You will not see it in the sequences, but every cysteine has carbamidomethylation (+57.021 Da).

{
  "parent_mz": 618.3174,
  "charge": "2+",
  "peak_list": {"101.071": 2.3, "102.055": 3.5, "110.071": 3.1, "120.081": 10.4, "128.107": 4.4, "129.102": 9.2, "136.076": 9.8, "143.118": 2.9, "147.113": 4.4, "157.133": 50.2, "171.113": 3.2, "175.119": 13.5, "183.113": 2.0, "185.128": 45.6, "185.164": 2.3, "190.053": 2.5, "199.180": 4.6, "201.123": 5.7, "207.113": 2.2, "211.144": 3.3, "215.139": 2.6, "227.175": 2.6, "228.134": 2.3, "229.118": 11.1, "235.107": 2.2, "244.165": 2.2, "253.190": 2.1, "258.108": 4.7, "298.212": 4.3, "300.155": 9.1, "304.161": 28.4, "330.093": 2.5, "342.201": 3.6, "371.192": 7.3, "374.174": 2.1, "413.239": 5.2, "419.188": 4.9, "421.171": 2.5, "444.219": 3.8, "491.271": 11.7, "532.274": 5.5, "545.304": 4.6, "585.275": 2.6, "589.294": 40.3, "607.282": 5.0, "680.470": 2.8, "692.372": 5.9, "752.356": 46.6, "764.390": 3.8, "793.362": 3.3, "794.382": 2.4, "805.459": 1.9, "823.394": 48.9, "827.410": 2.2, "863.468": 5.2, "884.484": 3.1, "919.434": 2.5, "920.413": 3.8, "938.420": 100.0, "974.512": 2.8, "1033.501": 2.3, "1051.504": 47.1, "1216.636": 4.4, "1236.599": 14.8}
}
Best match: ALIDAYGIDER (prob. 0.99)
Chemical formula: C54H86N14O19
Observed mass: 1234.620 Da
Residues whose order the peaks leave open: A1-L2
Peak annotations: {"102.055": "immonium E", "136.076": "immonium Y", "143.118": "int GI-CO", "157.133": "a2", "171.113": "int GI", "175.119": "y1", "185.128": "b2", "199.180": "int LI-CO", "201.123": "int ID-CO", "207.113": "int AY-CO", "227.175": "int LI", "229.118": "int ID", "235.107": "int AY", "298.212": "b3", "300.155": "int IDA", "304.161": "y2", "342.201": "int LID", "413.239": "b4", "419.188": "y3", "532.274": "y4", "589.294": "y5", "752.356": "y6", "823.394": "y7", "920.413": "y8-H2O", "938.420": "y8", "1033.501": "y9-H2O", "1051.504": "y9"}

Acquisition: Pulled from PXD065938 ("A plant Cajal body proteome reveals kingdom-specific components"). Sample from Nicotiana benthamiana. Recorded for this sample: material: leaf nuclear fractions and isolated Cajal bodies; extract: fluorescence-activated sorted nuclei and particles, crosslink reversed; method: label-free, Orbitrap Exploris 480, top20 HCD; pooled peak list. The protease here was trypsin. Note that fragments of known charge are reported as if singly charged.